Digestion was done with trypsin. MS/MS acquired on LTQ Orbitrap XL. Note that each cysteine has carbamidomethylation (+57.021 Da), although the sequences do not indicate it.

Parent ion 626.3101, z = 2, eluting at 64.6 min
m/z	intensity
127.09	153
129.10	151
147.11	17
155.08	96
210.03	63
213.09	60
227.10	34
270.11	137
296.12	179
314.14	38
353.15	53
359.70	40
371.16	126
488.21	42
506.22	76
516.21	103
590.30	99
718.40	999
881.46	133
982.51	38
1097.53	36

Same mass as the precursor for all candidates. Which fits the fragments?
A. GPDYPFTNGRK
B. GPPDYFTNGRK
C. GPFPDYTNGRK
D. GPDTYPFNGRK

Candidate D.

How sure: 99%
Peaks accounted for: 718.40 y6, 296.12 internal PDT-18, 127.09 a2, 129.10 y1-18, 270.11 b3, 881.46 y7, 371.16 b4, 516.21 b5-18, 155.08 b2, 213.09 internal PD, 353.15 b4-18, 359.70 y6^2, 982.51 y8, 314.14 internal PDT, 1097.53 y9, 147.11 y1